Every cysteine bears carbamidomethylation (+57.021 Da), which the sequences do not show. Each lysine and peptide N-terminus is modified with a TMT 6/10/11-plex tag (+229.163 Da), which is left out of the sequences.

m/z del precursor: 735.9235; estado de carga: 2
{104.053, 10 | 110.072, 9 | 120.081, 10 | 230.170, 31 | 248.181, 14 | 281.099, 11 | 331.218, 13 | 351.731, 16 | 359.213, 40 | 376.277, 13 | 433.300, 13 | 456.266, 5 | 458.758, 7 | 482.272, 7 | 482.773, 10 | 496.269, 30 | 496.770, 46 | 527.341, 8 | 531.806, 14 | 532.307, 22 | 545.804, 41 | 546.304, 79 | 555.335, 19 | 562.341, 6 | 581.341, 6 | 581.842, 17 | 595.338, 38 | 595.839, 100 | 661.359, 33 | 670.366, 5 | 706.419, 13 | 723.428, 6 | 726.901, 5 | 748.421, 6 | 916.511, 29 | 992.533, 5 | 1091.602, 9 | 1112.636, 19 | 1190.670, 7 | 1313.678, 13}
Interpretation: EPVPAWEGK
Chance of being right: 0.99
Competing matches: none found
Precursor error: +2.7 ppm
Explained intensity: 27%
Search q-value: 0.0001
Stretches of unproven order: P4-A5
Fragment assignments: 359.213 is b1, 230.170 is intact tag, 916.511 is y6, 555.335 is b3, 1112.636 is y8, 433.300 is y2, 376.277 is y1, 331.218 is a1, 527.341 is a3, 458.758 is y6++, 723.428 is b5, 562.341 is y3, 748.421 is y4, 456.266 is b2

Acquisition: The sample material stems from Rattus norvegicus. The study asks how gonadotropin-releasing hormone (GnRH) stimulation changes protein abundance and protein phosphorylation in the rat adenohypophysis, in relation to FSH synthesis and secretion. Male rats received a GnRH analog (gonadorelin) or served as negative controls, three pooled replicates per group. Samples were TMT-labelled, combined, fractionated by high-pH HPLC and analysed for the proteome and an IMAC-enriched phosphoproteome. Experimental condition: material: adenohypophysis; multiplexed conditions: negative control and GnRH (gonadorelin) treated. Digestion was done with trypsin. The fragmentation method was HCD, and the measurements were made on Q Exactive HF.